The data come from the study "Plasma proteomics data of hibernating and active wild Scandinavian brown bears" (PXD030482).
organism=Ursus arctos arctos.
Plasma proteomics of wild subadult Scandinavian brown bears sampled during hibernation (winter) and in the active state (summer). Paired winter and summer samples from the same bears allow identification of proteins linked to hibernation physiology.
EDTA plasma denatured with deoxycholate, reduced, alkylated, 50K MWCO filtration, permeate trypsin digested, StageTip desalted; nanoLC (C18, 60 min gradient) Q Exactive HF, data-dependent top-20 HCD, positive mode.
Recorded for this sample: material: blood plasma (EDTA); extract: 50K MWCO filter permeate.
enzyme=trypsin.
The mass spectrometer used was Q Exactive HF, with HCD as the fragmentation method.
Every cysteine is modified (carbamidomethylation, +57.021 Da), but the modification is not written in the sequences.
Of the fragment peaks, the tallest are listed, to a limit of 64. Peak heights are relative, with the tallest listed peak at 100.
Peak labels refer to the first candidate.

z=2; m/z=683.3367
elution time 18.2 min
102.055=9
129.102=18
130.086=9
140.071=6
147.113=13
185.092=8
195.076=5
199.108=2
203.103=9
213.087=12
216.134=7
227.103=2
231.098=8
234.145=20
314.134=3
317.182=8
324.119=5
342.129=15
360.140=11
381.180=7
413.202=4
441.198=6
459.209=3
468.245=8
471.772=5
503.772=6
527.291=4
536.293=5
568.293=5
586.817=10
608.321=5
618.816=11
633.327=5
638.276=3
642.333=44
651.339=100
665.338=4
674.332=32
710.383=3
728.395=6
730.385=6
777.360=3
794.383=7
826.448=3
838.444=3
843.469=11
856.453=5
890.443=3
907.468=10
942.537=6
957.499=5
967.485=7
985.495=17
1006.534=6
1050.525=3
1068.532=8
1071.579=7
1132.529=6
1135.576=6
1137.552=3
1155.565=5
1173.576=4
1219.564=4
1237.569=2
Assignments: 102.055 is a1 | 129.102 is y1-H2O | 130.086 is y1-NH3 | 147.113 is y1 | 203.103 is a2 | 213.087 is b2-H2O | 216.134 is y2-H2O | 231.098 is b2 | 234.145 is y2 | 317.182 is y3-CH4SO | 342.129 is b3-H2O | 360.140 is b3 | 381.180 is y3 | 441.198 is b4-H2O | 459.209 is b4 | 471.772 is y8-CH4SO²⁺ | 503.772 is y8²⁺ | 527.291 is LRQE internal | 536.293 is y9-CH4SO²⁺ | 568.293 is y9²⁺ | 586.817 is y10-CH4SO²⁺ | 618.816 is y10²⁺ | 638.276 is y5 | 651.339 is parent-CH4SO²⁺ | 674.332 is parent-H2O²⁺ | 710.383 is b6-H2O | 728.395 is b6 | 730.385 is y6-CH4SO | 777.360 is y6-NH3 | 794.383 is y6 | 838.444 is b7-H2O | 843.469 is y7-CH4SO | 856.453 is b7 | 890.443 is y7-NH3 | 907.468 is y7 | 942.537 is y8-CH4SO | 957.499 is a8 | 967.485 is b8-H2O | 985.495 is b8 | 1006.534 is y8 | 1068.532 is b9-CH4SO | 1071.579 is y9-CH4SO | 1132.529 is b9 | 1135.576 is y9 | 1155.565 is b10-CH4SO | 1219.564 is b10
Top candidate: ETEVLRQEM(+15.99)SK
Estimated confidence: confident, 99%
Mods: oxidation on M9
Elemental formula: C55H96N16O22S
Monoisotopic mass: 1364.6606 Da
Backbone bonds with an ion: 10 of 10
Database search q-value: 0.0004
Observed mass: 1364.659 Da